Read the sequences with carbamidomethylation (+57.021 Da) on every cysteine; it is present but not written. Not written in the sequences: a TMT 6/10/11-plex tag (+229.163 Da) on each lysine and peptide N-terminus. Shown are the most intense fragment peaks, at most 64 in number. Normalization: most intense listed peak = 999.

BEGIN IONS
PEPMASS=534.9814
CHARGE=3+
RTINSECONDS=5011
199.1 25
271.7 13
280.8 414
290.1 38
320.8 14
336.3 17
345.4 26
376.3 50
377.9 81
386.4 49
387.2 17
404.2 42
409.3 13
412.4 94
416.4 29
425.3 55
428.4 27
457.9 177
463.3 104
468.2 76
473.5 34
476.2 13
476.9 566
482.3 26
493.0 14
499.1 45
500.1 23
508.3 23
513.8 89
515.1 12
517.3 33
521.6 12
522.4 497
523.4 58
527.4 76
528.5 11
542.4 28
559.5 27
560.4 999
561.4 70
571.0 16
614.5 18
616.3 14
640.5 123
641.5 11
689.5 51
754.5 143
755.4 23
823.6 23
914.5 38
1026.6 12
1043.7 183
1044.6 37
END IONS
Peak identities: y3²⁺ 280.8 | y4²⁺ 345.4 | y1 376.3 | b5²⁺ 377.9 | y5-H2O²⁺ 416.4 | y5²⁺ 425.3 | b2 428.4 | b6²⁺ 457.9 | y2 463.3 | y6²⁺ 482.3 | b7²⁺ 522.4 | b3 527.4 | b3 iso1 528.5 | y3-H2O 542.4 | y3 560.4 | y3 iso1 561.4 | b4 640.5 | b4 iso1 641.5 | y4 689.5 | b5 754.5 | b5 iso1 755.4 | b6 914.5 | b7 1043.7 | b7 iso1 1044.6
Interpretation: VVVLNCEPSK, high
Elemental formula: C65[13C]8H125N15[15N]2O20S | Calculated mass: 1601.9217 Da | Explained intensity: 70% | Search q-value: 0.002 | Protein match: Protein RRP5 homolog (PDCD11, Q14690) | Residues: 594-603 | Precursor neutral mass: 1601.922 Da | Order not fixed by the main ion series: V1-V2

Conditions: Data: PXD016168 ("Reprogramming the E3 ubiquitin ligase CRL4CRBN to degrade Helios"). The material is from Homo sapiens. Conditions of this sample: run type: fraction series; strain: Jurkat; material: cells; health: T-cell acute lymphoblastic leukemia cell line; time: 4 hours; tmt channels: vehicle (DMSO) x3, ALV1 1 µM, ALV2 1 µM; fraction: 23. The proteins had been digested by trypsin. The mass spectrometer used was Orbitrap Fusion Lumos, with CID as the fragmentation method. Fragments were measured at unit resolution, so match them within 0.5 m/z.